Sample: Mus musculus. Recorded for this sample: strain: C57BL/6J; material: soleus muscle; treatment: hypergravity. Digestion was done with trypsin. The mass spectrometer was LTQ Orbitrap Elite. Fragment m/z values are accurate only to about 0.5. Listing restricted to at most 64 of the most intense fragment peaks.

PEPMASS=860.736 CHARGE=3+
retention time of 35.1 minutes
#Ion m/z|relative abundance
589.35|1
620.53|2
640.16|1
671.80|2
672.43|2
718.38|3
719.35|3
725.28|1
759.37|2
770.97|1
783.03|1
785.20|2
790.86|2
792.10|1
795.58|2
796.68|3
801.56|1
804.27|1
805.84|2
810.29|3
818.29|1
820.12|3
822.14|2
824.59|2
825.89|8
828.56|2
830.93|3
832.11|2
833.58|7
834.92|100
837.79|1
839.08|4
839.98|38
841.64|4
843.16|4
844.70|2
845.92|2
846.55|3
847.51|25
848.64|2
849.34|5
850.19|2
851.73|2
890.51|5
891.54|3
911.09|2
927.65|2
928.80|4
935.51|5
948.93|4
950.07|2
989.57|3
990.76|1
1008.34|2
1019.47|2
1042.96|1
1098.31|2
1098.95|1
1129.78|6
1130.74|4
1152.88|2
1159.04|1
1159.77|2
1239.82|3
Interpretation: [+57.0215]-HQGVM[+15.9949]VGMGQKDSYVGDEAQSKR
Confidence in the match: 0.35
Lower-ranked matches: H[+57.0215]QGVM[+15.9949]VGMGQKDSYVGDEAQSKR - 0.20; HQGVM[+15.9949]VGM[+57.0215]GQKDSYVGDEAQSKR - 0.05
Localization is not certain.
Precursor neutral mass: 2579.186 Da
What each peak is for the first candidate: {"y6+": 718.38, "y7+": 833.58, "y8+": 890.51, "y8+ M+1": 891.54, "y9+": 989.57, "y9+ M+1": 990.76, "y21++": 1129.78, "y11+": 1239.82}